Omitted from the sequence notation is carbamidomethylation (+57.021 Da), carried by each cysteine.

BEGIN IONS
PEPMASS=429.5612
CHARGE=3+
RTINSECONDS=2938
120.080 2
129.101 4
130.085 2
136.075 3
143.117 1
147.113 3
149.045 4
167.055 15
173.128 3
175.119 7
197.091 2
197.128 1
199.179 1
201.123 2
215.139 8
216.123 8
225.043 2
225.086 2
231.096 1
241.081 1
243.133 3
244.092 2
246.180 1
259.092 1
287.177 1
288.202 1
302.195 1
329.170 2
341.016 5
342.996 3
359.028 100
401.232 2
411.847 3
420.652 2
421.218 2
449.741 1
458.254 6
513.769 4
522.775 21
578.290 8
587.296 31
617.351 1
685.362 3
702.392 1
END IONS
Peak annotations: no ion series assigned
Potential peptides: no reliable match

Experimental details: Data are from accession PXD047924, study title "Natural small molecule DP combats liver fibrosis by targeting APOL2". The sample originates from Homo sapiens. LX-2 cells or lysates labeled with DP-PT probe (±DP competitor), UV 365 nm crosslinking, click chemistry with biotin-PEG4-azide, streptavidin pull-down, SDS-PAGE, in-gel digestion, nanoLC-MS/MS on Q Exactive Plus. Recorded for this sample: strain: LX-2; material: hepatic stellate cells (live-cell labeling); comparison: 10 µM DP-PT probe versus no-probe control. Cleaved with trypsin. The spectra were recorded with HCD fragmentation.